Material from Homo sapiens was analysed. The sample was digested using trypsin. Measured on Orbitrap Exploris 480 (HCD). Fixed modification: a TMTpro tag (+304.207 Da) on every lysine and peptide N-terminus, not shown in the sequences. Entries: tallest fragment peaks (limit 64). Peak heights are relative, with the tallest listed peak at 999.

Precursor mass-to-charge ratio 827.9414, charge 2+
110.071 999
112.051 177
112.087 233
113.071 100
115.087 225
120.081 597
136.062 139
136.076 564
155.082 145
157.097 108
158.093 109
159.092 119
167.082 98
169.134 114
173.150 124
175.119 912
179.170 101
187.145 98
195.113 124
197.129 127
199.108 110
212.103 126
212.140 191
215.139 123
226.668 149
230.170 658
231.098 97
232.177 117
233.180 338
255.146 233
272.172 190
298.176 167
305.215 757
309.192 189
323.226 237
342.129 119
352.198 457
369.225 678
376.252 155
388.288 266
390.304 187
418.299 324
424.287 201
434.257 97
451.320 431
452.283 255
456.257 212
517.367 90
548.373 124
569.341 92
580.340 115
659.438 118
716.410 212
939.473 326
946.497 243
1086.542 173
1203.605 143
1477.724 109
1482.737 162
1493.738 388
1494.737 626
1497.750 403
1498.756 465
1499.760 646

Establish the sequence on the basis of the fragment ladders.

Neutral precursor mass: 1653.868 Da, from m/z 827.9414 at charge 2+.

y-ion series, C-terminus onward, starting at 19.018 (water plus a proton):
y1 175.119: +156.101 = R
y2 272.172: +97.053 = P
y3 369.225: +97.053 = P
y4 456.257: +87.032 = S
y5 569.341: +113.084 = L/I
y6 716.410: +147.069 = F
y8 946.497: +230.087 = perhaps E + T (order unknown)
y10 1203.605: +257.108 = perhaps A + W, or E + Q (order unknown)
From the last y ion to the intact peptide (MH+): 451.27 = F with the terminal +304.21

The b-ion series, read from the N-terminus, with a start of 1.007 (one proton):
b1 452.283: +451.276 = F with the terminal +304.21
b2 580.340: +128.057 = Q
b(n) 939.473: +359.133 = residues not identified by this step
b(n) 1086.542: +147.069 = F

Given the precursor mass, the b ion at 580.340 and the y ion at 946.497 break bonds that are 129.05 apart: E

Putting the steps together: FQE<gap 230.087>FLSPPR. This is not a full sequence. Any L could be I.

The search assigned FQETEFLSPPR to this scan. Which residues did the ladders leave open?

230.087 = TE (calculated 230.090)
Whole peptide: calculated 1653.869 Da, measured 1653.868.

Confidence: secure, 99%
Assigned peaks:
175.119 → y1
272.172 → y2
369.225 → y3
456.257 → y4
569.341 → y5
716.410 → y6
946.497 → y8
1203.605 → y10
452.283 → b1
580.340 → b2
939.473 → b5
1086.542 → b6
158.093 → y1-17
255.146 → y2-17
352.198 → y3-17
424.287 → a1
298.176 → LSP internal
112.087 → imm R-17
120.081 → imm F
305.215 → intact tag